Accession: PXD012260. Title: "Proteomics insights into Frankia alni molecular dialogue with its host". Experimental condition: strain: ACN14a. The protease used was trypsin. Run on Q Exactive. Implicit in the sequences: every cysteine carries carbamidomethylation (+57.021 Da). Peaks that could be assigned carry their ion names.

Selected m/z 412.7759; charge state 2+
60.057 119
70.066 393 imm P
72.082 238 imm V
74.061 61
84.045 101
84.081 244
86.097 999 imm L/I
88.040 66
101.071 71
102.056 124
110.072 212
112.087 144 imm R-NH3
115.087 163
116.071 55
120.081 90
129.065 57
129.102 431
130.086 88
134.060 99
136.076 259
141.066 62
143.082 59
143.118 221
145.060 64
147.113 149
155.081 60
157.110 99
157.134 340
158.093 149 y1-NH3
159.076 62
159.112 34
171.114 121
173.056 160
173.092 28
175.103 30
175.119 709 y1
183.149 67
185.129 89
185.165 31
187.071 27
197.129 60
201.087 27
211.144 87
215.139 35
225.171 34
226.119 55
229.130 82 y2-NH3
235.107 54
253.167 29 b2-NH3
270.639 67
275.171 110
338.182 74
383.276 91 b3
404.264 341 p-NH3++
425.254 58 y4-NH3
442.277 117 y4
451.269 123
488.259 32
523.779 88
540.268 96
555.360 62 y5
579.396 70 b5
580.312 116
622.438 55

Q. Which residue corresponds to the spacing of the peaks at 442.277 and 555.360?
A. The difference is 113.083, which corresponds to leucine or isoleucine (L/I), residue mass 113.084.

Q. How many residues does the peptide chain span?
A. Peptide length = 7 residues.

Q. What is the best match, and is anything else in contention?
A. RLIPVAR
Confidence: confident

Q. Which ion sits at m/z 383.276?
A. At m/z 383.276: b3, corresponding to the first 3 residues (RLI), charge 1+.

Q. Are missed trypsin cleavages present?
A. 1, located after R1.

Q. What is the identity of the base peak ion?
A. m/z 86.097 is labelled imm L/I, which refers to the immonium ion of leucine or isoleucine.